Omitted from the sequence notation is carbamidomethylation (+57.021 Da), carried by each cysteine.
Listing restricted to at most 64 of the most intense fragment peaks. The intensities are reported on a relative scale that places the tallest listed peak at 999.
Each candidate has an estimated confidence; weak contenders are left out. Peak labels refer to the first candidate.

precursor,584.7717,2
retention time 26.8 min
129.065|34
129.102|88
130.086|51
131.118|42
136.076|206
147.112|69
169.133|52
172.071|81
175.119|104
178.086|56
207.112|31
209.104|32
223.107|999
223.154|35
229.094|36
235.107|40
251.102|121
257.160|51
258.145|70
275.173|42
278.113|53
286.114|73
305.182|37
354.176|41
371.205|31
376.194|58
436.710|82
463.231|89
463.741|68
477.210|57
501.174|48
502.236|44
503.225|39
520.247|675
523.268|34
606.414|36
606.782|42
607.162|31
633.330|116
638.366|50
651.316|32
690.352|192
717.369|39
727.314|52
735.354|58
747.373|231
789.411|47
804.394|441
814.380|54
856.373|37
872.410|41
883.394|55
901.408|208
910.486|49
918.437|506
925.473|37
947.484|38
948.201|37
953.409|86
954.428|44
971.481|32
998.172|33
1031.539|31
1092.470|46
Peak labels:
175.119 y1 +R
376.194 y3 +SN
520.247 y5 +GS
633.330 y6 +I
690.352 y7 +G
747.373 y8 +G
804.394 y9 +G
918.437 y10 +N
251.102 b2 +SY
502.236 y5-18
503.225 y5-17
901.408 y10-17
223.107 a2
172.071 internal-NG
229.094 internal-NGG
258.145 internal-IGS
278.113 internal-YN
286.114 internal-NGGG
136.076 imm Y
Putative peptide: SYNGGGIGSSNR (0.99)
PTMs: none
Formula: C46H73N17O19
Precursor error: +1.7 ppm
Matched intensity: 67%
Order taken from the database: S1-Y2, G8-S9, S10-N11

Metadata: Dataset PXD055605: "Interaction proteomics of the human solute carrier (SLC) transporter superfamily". The sample material stems from Homo sapiens. Affinity purification–mass spectrometry map of protein interactors for about 400 human solute carrier transporters, each expressed as a doxycycline-inducible strep-HA-tagged bait in HEK 293 cells. This subset holds two biological replicate pulldowns of a single bait, SLC15A3. Experimental condition: strain: HEK 293 Jump In T-REx; material: cells; genotype: overexpression of strep-HA-tagged SLC15A3; treatment: doxycycline induction; dose: 1 µg/mL doxycycline; time: 24 h induction; medium: high-glucose DMEM with 10% FBS; extract: StrepTactin affinity purification. Proteins were cut into peptides with trypsin. How were the spectra acquired? On Q Exactive, using HCD.